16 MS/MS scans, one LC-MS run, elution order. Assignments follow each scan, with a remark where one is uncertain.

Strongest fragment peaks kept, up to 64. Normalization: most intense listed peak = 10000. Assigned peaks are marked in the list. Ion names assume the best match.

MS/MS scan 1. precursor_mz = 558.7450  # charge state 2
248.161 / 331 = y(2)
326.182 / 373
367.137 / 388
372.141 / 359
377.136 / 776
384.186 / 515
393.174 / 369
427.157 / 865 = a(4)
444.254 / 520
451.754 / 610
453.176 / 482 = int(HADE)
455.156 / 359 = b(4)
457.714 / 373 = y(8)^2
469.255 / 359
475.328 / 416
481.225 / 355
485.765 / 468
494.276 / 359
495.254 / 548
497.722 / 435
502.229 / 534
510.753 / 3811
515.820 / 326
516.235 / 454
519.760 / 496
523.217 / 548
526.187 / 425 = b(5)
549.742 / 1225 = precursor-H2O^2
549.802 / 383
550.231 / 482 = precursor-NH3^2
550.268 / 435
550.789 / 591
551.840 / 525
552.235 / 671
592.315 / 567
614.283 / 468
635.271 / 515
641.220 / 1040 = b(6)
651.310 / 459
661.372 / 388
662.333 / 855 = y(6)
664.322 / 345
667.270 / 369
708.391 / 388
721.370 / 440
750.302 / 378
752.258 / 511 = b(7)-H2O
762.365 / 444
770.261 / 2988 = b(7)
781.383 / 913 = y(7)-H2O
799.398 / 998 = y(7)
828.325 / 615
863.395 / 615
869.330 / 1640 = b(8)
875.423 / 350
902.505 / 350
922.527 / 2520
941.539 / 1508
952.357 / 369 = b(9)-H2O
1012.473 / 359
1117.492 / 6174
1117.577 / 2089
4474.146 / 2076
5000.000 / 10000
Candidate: DSDHADEVTK
Probability: 99%
Modified residues: none | Formula: C44H69N13O21

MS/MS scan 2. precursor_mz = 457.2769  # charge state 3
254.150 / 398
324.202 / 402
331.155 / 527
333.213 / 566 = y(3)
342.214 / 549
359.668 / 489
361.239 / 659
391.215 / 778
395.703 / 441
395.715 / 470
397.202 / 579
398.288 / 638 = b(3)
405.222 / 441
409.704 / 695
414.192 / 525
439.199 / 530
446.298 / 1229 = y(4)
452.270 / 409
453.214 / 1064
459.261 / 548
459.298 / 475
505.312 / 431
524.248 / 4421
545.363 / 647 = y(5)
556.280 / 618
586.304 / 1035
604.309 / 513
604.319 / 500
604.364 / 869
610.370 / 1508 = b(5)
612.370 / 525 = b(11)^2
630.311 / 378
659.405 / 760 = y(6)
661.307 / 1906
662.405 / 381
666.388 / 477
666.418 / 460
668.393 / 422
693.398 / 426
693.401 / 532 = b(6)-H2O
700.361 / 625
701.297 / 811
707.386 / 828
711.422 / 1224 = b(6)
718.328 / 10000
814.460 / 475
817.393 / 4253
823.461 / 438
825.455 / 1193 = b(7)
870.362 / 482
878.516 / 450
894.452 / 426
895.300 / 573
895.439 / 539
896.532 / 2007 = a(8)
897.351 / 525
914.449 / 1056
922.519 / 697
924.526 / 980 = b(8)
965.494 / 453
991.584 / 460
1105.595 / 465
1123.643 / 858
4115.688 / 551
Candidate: LRKPDTNVLSVK
Probability: 99%
Modified residues: none | Formula: C60H108N18O18

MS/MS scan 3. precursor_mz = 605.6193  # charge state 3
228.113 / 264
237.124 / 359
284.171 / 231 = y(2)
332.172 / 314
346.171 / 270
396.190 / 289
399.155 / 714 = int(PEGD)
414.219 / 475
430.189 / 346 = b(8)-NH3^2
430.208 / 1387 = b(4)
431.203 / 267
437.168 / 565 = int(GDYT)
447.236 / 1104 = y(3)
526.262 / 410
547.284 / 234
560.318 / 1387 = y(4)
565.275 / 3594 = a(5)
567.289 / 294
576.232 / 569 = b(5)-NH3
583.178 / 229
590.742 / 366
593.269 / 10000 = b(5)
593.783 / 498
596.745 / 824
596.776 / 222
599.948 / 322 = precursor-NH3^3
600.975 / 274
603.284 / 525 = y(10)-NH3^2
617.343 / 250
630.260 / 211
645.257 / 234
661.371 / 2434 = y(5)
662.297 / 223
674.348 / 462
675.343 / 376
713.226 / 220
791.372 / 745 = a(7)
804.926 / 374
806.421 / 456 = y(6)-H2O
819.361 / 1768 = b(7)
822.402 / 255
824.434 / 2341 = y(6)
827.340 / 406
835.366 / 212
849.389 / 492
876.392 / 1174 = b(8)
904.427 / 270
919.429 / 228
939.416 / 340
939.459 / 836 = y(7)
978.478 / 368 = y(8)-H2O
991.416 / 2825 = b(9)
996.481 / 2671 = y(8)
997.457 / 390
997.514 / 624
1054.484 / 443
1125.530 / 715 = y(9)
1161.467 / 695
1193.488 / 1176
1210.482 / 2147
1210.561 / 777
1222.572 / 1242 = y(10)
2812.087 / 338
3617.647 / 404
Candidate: SREGYPEGDYTLYHK
Probability: 99%
Modified residues: none | Formula: C81H115N21O27

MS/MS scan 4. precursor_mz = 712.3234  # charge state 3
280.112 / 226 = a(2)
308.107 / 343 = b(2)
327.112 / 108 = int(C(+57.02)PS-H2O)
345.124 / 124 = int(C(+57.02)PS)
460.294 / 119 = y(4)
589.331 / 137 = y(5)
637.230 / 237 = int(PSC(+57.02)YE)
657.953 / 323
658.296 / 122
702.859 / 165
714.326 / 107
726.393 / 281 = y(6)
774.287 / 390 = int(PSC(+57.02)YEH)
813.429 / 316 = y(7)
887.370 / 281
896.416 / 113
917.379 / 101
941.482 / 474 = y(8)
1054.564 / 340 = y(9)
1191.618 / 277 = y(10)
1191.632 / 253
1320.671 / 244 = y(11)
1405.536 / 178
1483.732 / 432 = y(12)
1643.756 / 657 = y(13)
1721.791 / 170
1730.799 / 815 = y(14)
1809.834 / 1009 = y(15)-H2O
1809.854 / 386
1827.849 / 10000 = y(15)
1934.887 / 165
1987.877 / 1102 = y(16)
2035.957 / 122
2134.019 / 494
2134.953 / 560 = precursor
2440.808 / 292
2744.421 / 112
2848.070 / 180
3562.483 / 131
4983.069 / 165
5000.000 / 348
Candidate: FC(+57.02)PSC(+57.02)YEHLQSHEAITR
Probability: 99%
Modified residues: carbamidomethylation on C2 and carbamidomethylation on C5 | Formula: C91H135N27O29S2

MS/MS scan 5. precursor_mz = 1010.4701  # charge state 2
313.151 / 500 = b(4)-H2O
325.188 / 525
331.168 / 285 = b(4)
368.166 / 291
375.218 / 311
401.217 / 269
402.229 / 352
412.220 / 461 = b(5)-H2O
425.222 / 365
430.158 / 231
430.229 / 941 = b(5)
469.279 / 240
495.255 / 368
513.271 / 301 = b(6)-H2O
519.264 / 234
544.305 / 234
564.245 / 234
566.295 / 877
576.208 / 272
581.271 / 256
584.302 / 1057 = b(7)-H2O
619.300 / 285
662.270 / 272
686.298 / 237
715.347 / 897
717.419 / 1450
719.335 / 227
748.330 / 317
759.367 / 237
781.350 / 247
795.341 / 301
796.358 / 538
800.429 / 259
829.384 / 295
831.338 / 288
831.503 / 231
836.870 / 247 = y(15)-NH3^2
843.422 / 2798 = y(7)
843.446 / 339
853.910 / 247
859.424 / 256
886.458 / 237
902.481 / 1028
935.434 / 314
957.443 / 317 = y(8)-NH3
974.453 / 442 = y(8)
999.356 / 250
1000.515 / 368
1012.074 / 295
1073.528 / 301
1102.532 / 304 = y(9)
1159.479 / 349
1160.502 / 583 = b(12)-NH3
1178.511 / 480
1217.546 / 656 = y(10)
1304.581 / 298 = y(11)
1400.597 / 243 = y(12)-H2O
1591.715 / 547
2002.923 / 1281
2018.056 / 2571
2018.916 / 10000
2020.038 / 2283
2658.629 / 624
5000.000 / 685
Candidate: ASATVTANSDQMPLDNQEK
Probability: 90%
Modified residues: none | Formula: C81H134N24O34S

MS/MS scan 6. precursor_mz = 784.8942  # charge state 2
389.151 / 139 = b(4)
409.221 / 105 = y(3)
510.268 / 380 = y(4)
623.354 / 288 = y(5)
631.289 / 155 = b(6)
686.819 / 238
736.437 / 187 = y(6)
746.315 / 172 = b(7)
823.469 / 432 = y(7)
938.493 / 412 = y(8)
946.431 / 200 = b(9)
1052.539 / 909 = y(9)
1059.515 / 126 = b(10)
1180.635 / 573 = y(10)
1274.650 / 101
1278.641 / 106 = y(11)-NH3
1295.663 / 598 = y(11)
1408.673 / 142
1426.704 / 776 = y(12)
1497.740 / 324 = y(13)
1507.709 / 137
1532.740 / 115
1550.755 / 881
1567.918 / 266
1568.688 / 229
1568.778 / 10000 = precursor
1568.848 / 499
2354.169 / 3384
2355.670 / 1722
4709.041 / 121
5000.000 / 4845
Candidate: AAMDKNDSLITAYR
Probability: 99%
Modified residues: none | Formula: C66H109N19O23S

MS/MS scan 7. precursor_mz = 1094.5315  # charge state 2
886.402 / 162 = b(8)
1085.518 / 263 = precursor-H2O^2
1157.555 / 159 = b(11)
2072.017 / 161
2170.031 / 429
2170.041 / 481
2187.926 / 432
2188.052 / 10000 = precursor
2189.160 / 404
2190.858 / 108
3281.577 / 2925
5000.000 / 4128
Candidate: DGSFQTHLSIAPTQDIESNK
Probability: 60%

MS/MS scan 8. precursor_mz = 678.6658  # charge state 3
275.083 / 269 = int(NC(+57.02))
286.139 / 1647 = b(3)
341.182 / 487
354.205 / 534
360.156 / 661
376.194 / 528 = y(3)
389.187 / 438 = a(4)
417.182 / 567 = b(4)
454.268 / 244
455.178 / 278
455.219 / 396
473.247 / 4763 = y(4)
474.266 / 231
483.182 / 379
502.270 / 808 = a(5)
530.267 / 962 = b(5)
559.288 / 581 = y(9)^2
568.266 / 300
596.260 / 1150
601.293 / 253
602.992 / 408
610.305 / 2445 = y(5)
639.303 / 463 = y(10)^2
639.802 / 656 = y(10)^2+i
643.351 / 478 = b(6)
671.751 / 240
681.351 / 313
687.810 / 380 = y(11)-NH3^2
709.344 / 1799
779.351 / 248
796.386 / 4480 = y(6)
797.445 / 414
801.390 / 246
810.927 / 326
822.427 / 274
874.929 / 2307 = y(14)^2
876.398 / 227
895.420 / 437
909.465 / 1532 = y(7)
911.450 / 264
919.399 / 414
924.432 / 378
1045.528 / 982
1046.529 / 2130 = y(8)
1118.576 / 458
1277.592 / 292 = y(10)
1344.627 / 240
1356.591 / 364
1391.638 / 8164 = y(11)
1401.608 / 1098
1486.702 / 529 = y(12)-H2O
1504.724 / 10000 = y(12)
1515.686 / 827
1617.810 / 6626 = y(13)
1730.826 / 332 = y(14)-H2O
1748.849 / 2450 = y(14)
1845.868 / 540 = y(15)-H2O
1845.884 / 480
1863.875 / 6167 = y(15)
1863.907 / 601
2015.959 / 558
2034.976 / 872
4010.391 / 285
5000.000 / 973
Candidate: GLDMLINC(+57.02)AHIWHPSNR
Probability: 99%
Modified residues: carbamidomethylation on C8 | Formula: C88H136N28O24S2

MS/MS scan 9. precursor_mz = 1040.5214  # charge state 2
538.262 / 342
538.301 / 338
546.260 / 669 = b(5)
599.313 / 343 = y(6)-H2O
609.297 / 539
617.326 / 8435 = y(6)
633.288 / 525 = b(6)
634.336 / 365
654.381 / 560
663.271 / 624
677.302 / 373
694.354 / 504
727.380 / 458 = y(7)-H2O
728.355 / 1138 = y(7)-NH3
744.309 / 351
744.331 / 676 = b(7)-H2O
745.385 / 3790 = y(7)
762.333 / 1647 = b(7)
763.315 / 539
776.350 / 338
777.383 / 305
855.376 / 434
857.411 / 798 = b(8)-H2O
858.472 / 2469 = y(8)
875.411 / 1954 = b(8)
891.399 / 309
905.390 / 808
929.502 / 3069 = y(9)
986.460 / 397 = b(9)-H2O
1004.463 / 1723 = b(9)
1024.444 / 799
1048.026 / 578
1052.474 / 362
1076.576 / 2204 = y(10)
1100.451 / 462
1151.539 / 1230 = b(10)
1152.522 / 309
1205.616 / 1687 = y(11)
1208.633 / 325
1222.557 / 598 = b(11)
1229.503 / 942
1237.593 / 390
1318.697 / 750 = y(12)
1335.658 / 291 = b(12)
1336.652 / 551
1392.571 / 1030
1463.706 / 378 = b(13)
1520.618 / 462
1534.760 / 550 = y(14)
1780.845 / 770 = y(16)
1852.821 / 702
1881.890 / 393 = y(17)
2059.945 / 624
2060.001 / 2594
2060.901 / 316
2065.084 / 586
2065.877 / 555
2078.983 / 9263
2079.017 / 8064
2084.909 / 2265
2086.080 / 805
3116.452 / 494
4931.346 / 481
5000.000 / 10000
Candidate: VVTMDSELEFAIQPNTTGK
Probability: 99%
Modified residues: none | Formula: C90H146N22O32S

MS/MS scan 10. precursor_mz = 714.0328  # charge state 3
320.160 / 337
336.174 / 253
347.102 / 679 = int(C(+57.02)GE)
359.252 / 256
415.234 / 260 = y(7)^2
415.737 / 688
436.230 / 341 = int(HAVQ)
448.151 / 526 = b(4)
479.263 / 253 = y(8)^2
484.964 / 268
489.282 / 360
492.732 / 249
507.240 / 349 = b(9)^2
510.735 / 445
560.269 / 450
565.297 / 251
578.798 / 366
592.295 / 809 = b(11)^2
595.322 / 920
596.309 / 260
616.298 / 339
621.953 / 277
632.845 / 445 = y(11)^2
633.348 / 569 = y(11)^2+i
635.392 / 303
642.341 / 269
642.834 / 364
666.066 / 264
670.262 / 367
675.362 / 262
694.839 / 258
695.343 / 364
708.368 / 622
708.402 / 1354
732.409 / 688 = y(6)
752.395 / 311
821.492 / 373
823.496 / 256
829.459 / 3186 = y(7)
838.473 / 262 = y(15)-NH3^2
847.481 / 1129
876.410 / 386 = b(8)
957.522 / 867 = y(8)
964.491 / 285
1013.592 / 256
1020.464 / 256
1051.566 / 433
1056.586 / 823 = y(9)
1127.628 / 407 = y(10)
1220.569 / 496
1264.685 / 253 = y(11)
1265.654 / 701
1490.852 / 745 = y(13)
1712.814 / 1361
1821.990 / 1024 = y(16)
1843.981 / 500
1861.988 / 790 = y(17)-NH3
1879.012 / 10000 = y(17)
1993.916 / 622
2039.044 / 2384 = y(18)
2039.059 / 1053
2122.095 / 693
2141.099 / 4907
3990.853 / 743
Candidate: TC(+57.02)GETTLLHAVQPMLELAR
Probability: 99%
Modified residues: carbamidomethylation on C2 | Formula: C91H154N26O29S2

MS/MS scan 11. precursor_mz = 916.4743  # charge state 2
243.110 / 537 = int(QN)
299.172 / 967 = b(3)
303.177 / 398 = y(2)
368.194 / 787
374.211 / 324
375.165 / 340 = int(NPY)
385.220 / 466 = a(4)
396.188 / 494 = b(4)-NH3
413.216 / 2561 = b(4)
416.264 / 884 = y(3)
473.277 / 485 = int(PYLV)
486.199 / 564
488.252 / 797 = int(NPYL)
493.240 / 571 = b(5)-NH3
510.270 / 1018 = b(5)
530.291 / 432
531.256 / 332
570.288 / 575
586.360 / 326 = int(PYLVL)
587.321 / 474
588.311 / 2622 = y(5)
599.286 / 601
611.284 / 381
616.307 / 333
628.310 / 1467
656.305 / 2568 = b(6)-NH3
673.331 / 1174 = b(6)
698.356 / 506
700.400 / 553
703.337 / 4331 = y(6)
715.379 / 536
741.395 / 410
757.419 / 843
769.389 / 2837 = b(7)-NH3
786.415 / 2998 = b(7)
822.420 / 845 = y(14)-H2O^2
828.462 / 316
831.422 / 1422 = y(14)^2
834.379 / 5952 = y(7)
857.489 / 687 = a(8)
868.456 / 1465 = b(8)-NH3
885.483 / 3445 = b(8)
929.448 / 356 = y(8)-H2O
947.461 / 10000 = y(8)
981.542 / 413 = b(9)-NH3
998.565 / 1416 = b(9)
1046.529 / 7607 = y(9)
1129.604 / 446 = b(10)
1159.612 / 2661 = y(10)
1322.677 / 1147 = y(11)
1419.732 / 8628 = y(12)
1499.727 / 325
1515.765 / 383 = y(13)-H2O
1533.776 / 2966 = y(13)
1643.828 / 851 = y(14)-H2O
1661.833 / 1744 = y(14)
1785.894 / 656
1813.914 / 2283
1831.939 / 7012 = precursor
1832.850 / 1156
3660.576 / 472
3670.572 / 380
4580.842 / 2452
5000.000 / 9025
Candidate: GLQNPYLVLMDGDIQR
Probability: 99%
Modified residues: none | Formula: C80H130N22O25S

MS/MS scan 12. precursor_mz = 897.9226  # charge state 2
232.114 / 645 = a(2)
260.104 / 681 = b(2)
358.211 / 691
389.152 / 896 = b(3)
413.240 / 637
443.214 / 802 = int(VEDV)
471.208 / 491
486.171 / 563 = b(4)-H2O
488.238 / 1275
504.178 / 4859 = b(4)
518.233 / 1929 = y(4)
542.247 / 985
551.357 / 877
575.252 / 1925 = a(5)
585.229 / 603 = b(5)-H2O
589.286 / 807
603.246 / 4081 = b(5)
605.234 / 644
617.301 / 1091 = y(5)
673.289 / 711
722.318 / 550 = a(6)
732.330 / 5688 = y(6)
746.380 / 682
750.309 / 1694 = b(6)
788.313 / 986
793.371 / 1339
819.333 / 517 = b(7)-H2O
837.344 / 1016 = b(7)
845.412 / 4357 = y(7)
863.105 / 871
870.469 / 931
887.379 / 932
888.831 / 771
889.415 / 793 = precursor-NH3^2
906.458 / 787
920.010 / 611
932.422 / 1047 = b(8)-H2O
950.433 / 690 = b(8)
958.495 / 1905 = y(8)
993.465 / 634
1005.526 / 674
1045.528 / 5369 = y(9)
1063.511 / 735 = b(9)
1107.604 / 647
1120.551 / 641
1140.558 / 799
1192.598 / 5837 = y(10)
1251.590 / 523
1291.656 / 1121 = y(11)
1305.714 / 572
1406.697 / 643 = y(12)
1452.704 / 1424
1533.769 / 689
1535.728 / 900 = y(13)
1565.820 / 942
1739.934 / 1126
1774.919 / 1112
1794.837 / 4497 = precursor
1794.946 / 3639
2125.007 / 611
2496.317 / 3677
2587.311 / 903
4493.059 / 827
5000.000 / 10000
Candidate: C(+57.02)VEDVFSLIDVNNDR
Probability: 99%
Modified residues: carbamidomethylation on C1 | Formula: C75H119N21O28S

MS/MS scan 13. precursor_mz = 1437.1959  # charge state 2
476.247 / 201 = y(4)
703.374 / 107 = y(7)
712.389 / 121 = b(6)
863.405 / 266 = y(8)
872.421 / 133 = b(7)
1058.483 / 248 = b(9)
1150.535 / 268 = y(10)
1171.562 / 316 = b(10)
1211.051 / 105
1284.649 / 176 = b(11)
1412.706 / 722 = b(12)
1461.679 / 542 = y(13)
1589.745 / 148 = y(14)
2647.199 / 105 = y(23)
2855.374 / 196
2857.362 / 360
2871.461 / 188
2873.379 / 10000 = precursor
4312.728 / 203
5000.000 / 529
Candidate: LLLDQEC(+57.02)ADLLQPDVTWC(+57.02)GGITEAR
Probability: 90%
Modified residues: carbamidomethylation on C7 and carbamidomethylation on C18 | Formula: C123H197N33O42S2

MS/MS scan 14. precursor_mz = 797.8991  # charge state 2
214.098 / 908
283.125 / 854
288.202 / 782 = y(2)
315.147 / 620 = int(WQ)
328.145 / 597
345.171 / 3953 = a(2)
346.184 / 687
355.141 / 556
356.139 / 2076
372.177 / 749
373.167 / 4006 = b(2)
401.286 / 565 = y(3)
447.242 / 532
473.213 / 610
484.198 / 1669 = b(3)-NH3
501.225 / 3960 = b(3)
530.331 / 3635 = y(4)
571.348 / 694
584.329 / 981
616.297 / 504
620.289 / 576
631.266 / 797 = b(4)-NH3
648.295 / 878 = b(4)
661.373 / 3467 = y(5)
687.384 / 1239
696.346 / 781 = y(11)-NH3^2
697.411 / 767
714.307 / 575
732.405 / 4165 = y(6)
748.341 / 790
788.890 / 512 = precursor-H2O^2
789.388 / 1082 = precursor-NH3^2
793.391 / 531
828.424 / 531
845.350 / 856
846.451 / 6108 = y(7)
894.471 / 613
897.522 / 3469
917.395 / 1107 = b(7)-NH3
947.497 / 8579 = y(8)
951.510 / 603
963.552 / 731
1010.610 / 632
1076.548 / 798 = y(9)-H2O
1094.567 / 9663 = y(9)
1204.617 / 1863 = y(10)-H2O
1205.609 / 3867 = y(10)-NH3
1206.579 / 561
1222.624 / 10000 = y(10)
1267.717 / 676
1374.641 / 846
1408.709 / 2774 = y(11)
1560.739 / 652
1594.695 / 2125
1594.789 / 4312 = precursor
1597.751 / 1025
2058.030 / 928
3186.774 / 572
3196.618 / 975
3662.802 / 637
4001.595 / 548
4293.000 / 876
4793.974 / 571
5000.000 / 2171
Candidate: WWQFTNAMELLR
Probability: 99%
Modified residues: none | Formula: C75H107N19O18S

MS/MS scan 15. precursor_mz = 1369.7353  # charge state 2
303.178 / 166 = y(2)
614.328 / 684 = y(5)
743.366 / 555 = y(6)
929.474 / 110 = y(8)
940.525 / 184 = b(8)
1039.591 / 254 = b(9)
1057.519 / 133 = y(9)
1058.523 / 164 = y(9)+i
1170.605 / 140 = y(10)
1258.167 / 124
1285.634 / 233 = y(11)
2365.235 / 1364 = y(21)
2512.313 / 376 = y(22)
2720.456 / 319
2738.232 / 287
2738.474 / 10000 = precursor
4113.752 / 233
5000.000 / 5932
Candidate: LLFPQNNLVLTSIDIQSVEPVDQR
Probability: 90%
Modified residues: none | Formula: C122H200N32O39

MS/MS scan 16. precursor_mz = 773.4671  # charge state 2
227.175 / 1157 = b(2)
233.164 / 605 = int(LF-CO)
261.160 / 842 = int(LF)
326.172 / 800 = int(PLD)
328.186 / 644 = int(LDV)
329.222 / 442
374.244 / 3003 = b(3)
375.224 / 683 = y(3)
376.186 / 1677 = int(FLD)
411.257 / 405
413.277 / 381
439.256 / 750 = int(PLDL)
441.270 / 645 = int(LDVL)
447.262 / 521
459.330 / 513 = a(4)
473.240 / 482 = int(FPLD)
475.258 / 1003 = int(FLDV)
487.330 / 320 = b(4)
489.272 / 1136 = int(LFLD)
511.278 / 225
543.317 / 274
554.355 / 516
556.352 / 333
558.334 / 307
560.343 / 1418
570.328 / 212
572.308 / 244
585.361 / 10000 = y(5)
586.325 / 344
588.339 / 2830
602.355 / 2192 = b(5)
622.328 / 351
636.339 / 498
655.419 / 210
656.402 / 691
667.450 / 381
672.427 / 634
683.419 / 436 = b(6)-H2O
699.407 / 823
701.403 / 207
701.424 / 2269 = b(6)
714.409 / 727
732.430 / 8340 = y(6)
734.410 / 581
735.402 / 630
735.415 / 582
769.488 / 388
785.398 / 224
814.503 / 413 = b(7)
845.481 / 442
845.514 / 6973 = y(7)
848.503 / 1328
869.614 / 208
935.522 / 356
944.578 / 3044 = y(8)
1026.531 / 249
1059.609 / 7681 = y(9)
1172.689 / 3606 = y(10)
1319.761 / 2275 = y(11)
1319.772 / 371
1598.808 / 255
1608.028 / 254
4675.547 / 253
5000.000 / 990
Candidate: ILFLDVLFPLDLK
Probability: 99%
Modified residues: none | Formula: C78H124N14O18

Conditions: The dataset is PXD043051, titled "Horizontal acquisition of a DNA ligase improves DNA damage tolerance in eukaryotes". This sample is of Adineta vaga origin. Sample details: material: whole animal soluble protein extract. Proteins were cut into peptides with trypsin. The experiment used timsTOF Pro as its mass spectrometer.